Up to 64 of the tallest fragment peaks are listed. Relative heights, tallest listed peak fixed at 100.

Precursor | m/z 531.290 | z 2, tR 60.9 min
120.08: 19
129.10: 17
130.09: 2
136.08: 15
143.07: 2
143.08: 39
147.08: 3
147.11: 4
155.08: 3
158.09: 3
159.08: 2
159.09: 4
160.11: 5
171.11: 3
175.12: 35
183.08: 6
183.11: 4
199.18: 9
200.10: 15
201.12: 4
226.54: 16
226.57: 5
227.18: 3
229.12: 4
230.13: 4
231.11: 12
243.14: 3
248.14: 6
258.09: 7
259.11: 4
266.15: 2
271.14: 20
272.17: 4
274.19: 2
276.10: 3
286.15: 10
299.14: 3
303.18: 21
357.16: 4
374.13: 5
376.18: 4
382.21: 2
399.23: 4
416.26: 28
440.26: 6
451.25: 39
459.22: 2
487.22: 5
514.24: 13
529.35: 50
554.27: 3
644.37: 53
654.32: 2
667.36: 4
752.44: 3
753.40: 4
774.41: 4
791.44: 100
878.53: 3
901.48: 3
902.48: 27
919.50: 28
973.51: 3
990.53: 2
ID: AAQFDLLQR (99%)
Chemical formula: C47H76N14O14
Protein: Transcriptional regulator (Ferpe_0781, H9UBK5)
Precursor neutral mass: 1060.565 Da
Specificity: one end was not made by the enzyme
Peak annotations: [(120.08, "imm F"), (143.08, "b2"), (158.09, "y1-NH3"), (175.12, "y1"), (199.18, "internal LL-CO"), (200.10, "internal AQ"), (201.12, "internal DL-CO"), (227.18, "internal LL"), (229.12, "internal DL"), (243.14, "a3"), (271.14, "b3"), (286.15, "y2-NH3"), (303.18, "y2"), (399.23, "y3-NH3"), (416.26, "y3"), (451.25, "y7-H2O^2"), (529.35, "y4"), (644.37, "y5"), (774.41, "y6-NH3"), (791.44, "y6"), (901.48, "y7-H2O"), (902.48, "y7-NH3"), (919.50, "y7"), (973.51, "y8-NH3")]

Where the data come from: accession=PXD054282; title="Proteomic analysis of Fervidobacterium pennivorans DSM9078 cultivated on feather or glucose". The biological material was derived from Fervidobacterium pennivorans DSM 9078. Sample details: strain: DSM 9078; genome: CP003260. Digest: trypsin. The peptides were measured on Orbitrap Exploris 480.